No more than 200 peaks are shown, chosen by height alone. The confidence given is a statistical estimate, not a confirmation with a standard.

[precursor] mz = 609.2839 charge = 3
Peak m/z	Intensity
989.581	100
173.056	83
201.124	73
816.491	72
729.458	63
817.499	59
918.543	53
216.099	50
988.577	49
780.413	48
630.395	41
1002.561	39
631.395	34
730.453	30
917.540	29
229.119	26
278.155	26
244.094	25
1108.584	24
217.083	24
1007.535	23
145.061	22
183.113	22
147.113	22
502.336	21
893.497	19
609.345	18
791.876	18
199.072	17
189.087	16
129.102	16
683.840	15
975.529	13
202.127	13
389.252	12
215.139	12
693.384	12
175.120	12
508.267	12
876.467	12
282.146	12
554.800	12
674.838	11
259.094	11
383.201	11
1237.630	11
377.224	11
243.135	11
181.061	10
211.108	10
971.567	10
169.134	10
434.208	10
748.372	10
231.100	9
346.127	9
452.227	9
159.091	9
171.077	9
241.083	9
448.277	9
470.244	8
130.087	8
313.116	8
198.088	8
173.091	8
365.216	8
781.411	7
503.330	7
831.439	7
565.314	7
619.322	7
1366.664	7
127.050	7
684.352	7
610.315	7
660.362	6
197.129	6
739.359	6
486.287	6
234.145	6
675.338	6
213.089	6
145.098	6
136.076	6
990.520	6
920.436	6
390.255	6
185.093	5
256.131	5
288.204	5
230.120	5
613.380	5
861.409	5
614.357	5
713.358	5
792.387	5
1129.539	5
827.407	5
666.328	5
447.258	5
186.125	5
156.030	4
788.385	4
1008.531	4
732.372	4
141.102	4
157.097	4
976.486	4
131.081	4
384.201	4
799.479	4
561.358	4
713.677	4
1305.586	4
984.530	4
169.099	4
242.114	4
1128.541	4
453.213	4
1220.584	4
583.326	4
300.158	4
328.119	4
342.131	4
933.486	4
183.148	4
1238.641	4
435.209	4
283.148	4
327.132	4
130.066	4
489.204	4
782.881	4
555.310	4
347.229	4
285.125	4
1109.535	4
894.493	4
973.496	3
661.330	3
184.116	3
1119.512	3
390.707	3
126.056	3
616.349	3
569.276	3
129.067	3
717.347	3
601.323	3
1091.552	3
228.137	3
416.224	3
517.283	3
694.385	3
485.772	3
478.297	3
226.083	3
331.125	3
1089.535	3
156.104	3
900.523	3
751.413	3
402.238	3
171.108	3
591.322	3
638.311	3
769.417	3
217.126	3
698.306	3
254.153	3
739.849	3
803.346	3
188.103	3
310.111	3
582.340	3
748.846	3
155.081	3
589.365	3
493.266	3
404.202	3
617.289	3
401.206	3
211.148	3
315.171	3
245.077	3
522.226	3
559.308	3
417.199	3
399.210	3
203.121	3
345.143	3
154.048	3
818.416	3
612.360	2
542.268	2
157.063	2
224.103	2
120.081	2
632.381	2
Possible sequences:
* DGASEEETNLSK[Carbamidomethyl]MVMK: 90%
Modifications: carbamidomethylation on K12
Monoisotopic mass: 1824.8234 Da
Error: +3.6 ppm
Intensity explained: 29%
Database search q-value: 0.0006
From protein: Carboxylesterase 1D (Ces1d, Q8VCT4)
Residues: 481-496
Organism: Mus musculus
Stretches of unproven order: D1-G2
Labelled peaks: 147.113 = y1; 278.155 = y2; 377.224 = y3; 508.267 = y4; 693.384 = y5; 780.413 = y6; 390.707 = y6^2; 893.497 = y7; 447.258 = y7^2; 1007.535 = y8; 1108.584 = y9; 554.800 = y9^2; 1237.630 = y10; 619.322 = y10^2; 1366.664 = y11; 683.840 = y11^2; 748.372 = y12^2; 791.876 = y13^2; 827.407 = y14^2; 173.056 = b2; 244.094 = b3; 331.125 = b4; 129.102 = y1-H2O; 130.087 = y1-NH3; 876.467 = y7-NH3; 990.520 = y8-NH3; 1091.552 = y9-NH3; 1220.584 = y10-NH3; 674.838 = y11-H2O^2; 739.359 = y12-H2O^2; 739.849 = y12-NH3^2; 782.881 = y13-H2O^2; 226.083 = b3-H2O; 313.116 = b4-H2O; 145.061 = a2; 216.099 = a3; 327.132 = internal ETN-H2O; 345.143 = internal ETN; 346.127 = internal SEE; 517.283 = internal LSK[Carbamidomethyl]M; 675.338 = y11-H2O^2 M+1; 694.385 = y5 M+1; 781.411 = y6 M+1; 894.493 = y7 M+1; 1008.531 = y8 M+1; 1238.641 = y10 M+1

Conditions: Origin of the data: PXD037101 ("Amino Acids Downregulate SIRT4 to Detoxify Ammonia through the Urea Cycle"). The sample was prepared from Mus musculus. Experimental condition: material: liver; extract: carbamyl-lysine peptide immunoenrichment. Peptides were generated by digestion with trypsin. Spectra were acquired by HCD fragmentation; the instrument was Orbitrap Fusion Lumos.